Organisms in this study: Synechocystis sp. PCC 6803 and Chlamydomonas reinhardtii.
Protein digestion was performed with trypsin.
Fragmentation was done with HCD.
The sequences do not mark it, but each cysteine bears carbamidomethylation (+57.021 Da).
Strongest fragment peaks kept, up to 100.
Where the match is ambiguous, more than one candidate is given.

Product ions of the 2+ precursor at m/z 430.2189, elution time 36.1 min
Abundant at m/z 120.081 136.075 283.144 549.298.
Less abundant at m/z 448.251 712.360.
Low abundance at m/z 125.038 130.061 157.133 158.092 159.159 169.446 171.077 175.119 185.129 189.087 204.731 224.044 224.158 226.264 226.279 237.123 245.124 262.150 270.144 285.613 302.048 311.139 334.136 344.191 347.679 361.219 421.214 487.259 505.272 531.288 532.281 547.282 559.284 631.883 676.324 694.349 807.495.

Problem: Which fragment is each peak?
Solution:
imm(F) 120.081
imm(Y) 136.075
y1-NH3 158.092
internal-TS-H2O 171.077
y1 175.119
internal-TS 189.087
y2-NH3 245.124
y2 262.150
a2 283.144
b2 311.139
y3-NH3 344.191
y6-H2O^2 347.679
y3 361.219
p-H2O^2 421.214
y4 448.251
y5-H2O 531.288
y5 549.298
y6-H2O 694.349
y6 712.360

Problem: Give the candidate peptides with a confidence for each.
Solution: FYTSVSR
Confidence: 0.99
Not ruled out: none

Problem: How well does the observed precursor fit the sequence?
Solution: The theoretical value, m/z 430.2191, yields a relative error of -0.4 ppm.

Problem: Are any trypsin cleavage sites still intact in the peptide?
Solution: No missed sites.

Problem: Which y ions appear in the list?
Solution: y1, y2, y3, y4, y5 and y6.

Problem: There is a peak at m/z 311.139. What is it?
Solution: m/z 311.139 = b2; the first 2 residues (FY), charge 1+.